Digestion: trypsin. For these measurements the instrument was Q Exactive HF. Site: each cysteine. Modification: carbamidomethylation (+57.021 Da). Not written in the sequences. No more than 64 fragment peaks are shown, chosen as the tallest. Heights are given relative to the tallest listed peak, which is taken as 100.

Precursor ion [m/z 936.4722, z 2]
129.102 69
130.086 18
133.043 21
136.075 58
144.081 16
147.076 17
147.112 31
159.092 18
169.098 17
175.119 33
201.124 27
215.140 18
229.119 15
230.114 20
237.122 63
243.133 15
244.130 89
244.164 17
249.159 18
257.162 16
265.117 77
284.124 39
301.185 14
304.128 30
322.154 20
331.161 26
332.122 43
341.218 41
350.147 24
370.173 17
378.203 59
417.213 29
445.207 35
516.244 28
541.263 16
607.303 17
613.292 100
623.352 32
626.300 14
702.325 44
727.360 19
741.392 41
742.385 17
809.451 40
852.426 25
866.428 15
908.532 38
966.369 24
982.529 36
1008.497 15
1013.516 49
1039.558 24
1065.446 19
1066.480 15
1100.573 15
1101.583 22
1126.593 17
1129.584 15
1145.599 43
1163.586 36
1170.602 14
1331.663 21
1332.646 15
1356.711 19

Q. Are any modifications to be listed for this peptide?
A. No modification to report.

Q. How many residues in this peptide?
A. The peptide has 15 residues.

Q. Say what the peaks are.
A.
y_6 613.292
y_2 244.130
b_2 265.117
a_2 237.122
b_3 378.203
Y immonium 136.075
y_10 1145.599
y_7 741.392
y_9 982.529
y_5 516.244
y_3 331.161
y_8-NH3 852.426
y_11 1331.663
b_10 1356.711
W immonium 159.092
y_1 147.076
internal PGQS 370.173
b_4 541.263
internal YLYW 626.300

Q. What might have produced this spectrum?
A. TYLYWYLQKPGQSPQ - 0.99

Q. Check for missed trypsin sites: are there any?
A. The peptide contains none.

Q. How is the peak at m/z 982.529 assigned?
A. The peak at m/z 982.529 is the ion y_9, which here means the last 9 residues (LQKPGQSPQ), charge 1+.

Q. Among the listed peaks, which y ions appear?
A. y1, y2, y3, y5, y6, y7, y9, y10 and y11.